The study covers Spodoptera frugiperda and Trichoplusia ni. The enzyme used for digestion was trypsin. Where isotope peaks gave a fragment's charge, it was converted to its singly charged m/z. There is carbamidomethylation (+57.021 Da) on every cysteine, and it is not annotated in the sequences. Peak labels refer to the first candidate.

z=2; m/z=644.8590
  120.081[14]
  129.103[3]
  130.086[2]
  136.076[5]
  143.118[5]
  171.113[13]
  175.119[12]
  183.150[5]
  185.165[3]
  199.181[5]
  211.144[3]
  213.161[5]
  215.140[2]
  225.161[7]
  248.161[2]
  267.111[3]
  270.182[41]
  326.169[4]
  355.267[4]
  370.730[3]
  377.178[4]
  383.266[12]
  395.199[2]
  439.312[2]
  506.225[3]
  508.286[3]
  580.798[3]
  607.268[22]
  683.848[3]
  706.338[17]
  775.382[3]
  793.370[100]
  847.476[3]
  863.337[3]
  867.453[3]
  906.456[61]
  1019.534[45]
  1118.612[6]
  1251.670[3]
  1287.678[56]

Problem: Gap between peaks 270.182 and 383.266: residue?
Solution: Observed difference: 113.084. Matching residue: leucine or isoleucine (L/I). Residue mass: 113.084.

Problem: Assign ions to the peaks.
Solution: 175.119: y1 +R | 377.178: y3 +SD | 506.225: y4 +E | 607.268: y5 +T | 706.338: y6 +V | 793.370: y7 +S | 906.456: y8 +L | 1019.534: y9 +L | 1118.612: y10 +V | 171.113: b2 +GL | 270.182: b3 +V | 383.266: b4 +L | 143.118: a2 | 185.165: int(LV-CO) | 213.161: int(LV)

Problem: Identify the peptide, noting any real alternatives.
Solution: GLVLLSVTESDR (secure)

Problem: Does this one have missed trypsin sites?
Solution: Count: 0.

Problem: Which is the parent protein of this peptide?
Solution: Semaphorin-2A (LOC118263356, A0A9R0EA86, Spodoptera frugiperda), residues 622 to 633; it is shared, with other genes numbering 2.

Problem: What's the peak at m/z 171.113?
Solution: Peak m/z 171.113 -> b2: the first 2 residues (GL), charge 1+.

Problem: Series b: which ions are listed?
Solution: b2, b3 and b4.